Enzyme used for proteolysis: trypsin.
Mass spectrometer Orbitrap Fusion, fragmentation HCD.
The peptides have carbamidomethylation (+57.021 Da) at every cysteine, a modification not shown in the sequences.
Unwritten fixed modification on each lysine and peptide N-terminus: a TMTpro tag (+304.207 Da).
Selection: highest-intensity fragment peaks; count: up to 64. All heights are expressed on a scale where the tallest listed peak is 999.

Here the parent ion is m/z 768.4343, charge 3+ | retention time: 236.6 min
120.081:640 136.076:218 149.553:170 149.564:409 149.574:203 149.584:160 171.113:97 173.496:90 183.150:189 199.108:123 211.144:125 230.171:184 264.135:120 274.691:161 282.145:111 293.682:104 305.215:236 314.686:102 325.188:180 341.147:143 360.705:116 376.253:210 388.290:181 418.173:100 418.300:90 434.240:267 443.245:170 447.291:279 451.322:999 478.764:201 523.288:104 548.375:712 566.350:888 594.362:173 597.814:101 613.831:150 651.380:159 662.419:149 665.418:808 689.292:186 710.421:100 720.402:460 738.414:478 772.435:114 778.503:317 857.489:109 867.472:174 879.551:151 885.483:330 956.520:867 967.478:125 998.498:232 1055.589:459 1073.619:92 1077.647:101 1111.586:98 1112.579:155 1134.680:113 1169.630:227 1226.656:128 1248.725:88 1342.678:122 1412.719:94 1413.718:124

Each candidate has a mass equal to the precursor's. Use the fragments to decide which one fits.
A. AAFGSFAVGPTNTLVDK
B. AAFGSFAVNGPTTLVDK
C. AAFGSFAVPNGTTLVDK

B: AAFGSFAVNGPTTLVDK. Count of matched b and y ions: 14 for A, 18 for B and 14 for C.

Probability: 99%
Interpreted peaks: 120.081 = Imm-F, 171.113 = int. AV, 199.108 = int. PT, 305.215 = intact tag, 376.253 = b1+, 447.291 = b2+, 451.322 = y1+, 566.350 = y2+, 594.362 = b3+, 651.380 = b4+, 665.418 = y3+, 710.421 = a5+, 720.402 = b5-H2O+, 738.414 = b5+, 778.503 = y4+, 857.489 = a6+, 867.472 = b6-H2O+, 879.551 = y5+, 885.483 = b6+, 956.520 = b7+, 1055.589 = b8+, 1077.647 = y7+, 1134.680 = y8+, 1169.630 = b9+, 1226.656 = b10+, 1248.725 = y9+